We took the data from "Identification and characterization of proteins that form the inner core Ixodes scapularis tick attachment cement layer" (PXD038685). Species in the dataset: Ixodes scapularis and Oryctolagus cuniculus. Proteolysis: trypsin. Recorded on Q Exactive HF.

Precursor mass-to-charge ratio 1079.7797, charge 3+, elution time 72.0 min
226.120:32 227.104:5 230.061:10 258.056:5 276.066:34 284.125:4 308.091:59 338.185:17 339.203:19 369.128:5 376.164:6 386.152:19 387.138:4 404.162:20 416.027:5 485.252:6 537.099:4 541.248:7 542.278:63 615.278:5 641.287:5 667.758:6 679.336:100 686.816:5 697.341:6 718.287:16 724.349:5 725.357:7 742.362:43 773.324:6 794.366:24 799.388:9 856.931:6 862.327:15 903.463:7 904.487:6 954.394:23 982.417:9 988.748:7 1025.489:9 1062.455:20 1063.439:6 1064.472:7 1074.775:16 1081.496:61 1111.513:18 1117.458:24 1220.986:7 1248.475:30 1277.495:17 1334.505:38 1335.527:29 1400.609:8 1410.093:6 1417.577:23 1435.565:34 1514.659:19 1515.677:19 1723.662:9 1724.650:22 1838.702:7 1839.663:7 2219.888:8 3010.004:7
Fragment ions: 226.120 (internal-PQ) | 227.104 (internal-PE) | 258.056 (b2-H2O+) | 276.066 (b2+) | 284.125 (internal-GPE) | 338.185 (y2+) | 339.203 (internal-PQI) | 376.164 (a3+) | 386.152 (b3-H2O+) | 387.138 (b3-NH3+) | 404.162 (b3+) | 485.252 (y3+) | 542.278 (y4+) | 667.758 (y10++) | 679.336 (y5+) | 718.287 (y11++) | 724.349 (b6-H2O+) | 742.362 (b6+) | 794.366 (y6+) | 799.388 (b7+) | 862.327 (y13++) | 954.394 (y7+) | 1025.489 (b9+) | 1117.458 (y8+) | 1248.475 (y20++) | 1277.495 (y9+) | 1334.505 (y10+) | 1417.577 (y23++) | 1435.565 (y11+) | 1514.659 (b13+) | 1723.662 (y13+) | 1838.702 (y14+)
Sequence: C(cam)DKPQIGPEC(cam)TLDC(cam)QTGC(cam)YC(cam)DHGFYR - firm
Modifications: carbamidomethylation on C1, carbamidomethylation on C10, carbamidomethylation on C14, carbamidomethylation on C18 and carbamidomethylation on C20 | Elemental formula: C133H197N39O46S5 | Calculated monoisotopic mass: 3236.2878 Da | Mass error: +9.1 ppm | Intensity explained: 63% | Bonds covered: 17 of 25 | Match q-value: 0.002 | From protein: Secreted cysteine rich protein, putative (IscW_ISCW012259, B7QA07) | Location: 53-78 | Species: Ixodes scapularis | Specificity: one end was not made by the enzyme | Order not shown by the fragments: C1-D2, P4-I6, P8-E9, C10-L12, C14-Q15, Y25-R26